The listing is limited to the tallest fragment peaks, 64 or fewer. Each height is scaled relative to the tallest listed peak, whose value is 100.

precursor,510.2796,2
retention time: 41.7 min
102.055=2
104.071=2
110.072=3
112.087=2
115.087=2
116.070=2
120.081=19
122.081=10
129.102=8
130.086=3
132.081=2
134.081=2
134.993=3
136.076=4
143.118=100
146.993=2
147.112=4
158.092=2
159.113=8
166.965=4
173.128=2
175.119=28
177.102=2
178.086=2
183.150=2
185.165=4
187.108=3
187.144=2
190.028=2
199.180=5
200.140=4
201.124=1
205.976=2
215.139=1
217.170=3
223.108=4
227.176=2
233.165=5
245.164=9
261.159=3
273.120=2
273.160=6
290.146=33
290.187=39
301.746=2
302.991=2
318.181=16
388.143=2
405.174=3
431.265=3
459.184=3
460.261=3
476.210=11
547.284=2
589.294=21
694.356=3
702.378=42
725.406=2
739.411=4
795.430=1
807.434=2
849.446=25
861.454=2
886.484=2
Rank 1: (+57.02)-IFLIADDR (prob. 85%); else none of these (prob. 15%)
Chemical formula: C46H74N12O14 | Monoisotopic mass: 1018.5447 Da | Precursor error: -0.1 ppm | Intensity explained: 73% | Backbone bonds with an ion: 7 of 7 | Order taken from the database: none
Peak assignments:
  143.118 a1
  702.378 y6
  290.187 a2
  290.146 y2
  175.119 y1
  849.446 y7
  589.294 y5
  120.081 Imm-F
  318.181 b2
  476.210 y4
  199.180 internal-LI-CO
  233.165 internal-FL-CO
  431.265 b3
  261.159 internal-FL
  459.184 y4-NH3
  405.174 y3
  273.120 y2-NH3
  227.176 internal-LI
  158.092 y1-NH3
  112.087 Imm-R-NH3
  388.143 y3-NH3

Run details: The sample was taken from Arabidopsis thaliana. Conditions of this sample: material: 7-day-old seedling lysate. Digestion: trypsin. Mass spectrometer used: Q Exactive HF-X.